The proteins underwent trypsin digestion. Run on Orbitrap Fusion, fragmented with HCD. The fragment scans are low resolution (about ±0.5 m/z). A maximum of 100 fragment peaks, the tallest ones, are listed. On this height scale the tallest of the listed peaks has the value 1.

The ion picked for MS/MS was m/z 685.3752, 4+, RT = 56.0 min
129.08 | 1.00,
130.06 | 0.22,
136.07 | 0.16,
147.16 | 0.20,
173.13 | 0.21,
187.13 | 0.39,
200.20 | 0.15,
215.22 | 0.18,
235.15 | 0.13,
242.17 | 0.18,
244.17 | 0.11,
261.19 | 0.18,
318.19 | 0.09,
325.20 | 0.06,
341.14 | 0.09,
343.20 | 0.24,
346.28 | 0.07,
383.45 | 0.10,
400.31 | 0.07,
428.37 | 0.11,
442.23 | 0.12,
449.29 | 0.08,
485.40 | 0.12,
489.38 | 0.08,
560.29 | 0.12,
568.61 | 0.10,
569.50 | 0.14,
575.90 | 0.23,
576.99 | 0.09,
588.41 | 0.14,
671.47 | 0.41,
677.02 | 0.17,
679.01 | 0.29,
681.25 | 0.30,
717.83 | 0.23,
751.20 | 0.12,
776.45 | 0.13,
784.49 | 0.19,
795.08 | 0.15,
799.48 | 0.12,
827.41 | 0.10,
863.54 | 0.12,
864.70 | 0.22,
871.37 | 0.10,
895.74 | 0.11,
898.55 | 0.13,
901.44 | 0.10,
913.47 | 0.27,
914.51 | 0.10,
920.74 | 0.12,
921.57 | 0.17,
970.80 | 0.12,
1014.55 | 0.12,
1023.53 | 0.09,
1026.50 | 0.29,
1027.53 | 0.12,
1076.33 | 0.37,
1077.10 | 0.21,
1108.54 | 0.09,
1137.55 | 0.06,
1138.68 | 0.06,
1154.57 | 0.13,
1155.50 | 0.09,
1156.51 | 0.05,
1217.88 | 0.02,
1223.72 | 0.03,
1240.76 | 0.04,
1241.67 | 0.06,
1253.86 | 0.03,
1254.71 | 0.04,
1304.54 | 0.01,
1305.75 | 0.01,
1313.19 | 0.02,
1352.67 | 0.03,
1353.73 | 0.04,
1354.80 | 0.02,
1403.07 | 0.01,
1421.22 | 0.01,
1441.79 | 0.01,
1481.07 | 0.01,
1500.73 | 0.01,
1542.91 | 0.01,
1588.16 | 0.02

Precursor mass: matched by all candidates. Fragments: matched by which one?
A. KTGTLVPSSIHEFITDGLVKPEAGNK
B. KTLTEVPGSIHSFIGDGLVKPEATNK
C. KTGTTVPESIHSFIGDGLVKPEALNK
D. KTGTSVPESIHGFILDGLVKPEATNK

KTGTTVPESIHSFIGDGLVKPEALNK, listed as C.

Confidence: almost certain
Explained peaks:
ion	m/z
y(1)	147.16
y(2)	261.19
y(6)	671.47
y(7)	799.48
y(7)^2	400.31
y(8)	898.55
y(12)	1240.76
y(13)	1353.73
y(14)^2	751.20
y(16)^3	575.90
y(20)^2	1076.33
y(20)^3	717.83
b(5)	489.38
b(6)	588.41
b(7)^2	343.20
b(9)	901.44
b(10)	1014.55
b(17)^2	864.70
b(19)^2	970.80
y(1)-18	129.08
y(2)-17	244.17
y(4)-17	428.37
y(12)-17	1223.72
y(23)-18^2	1217.88
a(6)	560.29
precursor-18^4	681.25
y(13)+i	1354.80